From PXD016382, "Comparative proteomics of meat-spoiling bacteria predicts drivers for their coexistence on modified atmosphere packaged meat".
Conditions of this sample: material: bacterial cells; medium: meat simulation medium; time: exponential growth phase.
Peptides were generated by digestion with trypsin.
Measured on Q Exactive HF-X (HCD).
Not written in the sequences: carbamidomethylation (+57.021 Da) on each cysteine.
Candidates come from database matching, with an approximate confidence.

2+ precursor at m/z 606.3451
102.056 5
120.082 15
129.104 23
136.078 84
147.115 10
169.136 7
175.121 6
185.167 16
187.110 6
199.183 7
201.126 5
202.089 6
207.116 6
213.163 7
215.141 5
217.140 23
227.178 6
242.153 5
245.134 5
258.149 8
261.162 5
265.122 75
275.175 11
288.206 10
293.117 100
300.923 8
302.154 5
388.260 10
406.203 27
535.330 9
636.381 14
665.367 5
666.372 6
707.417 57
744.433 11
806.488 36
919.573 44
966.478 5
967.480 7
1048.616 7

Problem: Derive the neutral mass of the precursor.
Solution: The value is 1210.676 Da, the product of (m/z − 1.00728) and 2.

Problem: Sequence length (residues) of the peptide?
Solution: The peptide has 10 residues.

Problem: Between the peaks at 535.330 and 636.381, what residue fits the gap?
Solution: The gap amounts to 101.051; the matching residue is threonine (T) at residue mass 101.048.

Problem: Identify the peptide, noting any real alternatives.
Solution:
1) YELVATFLQK (0.99)

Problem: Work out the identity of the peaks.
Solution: 293.12 b2, 136.08 immonium Y, 265.12 a2, 707.42 y6, 919.57 y8, 806.49 y7, 406.20 b3, 129.10 y1-H2O, 185.17 internal-LV-CO, 120.08 immonium F, 636.38 y5, 275.18 y2, 388.26 y3, 147.12 y1, 535.33 y4, 258.15 y2-NH3, 213.16 internal-LV, 1048.62 y9, 102.06 immonium E, 242.15 internal-LQ, 261.16 internal-FL

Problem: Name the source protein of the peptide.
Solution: DNA translocase FtsK (MX635_03805, A0AAW8R980, Carnobacterium divergens), residues 262 to 271; the same sequence is also encoded elsewhere (other genes: 2).

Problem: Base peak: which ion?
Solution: The peak at m/z 293.117 belongs to b2, i.e. the first 2 residues (YE), charge 1+.

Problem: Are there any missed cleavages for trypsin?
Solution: Count: 0.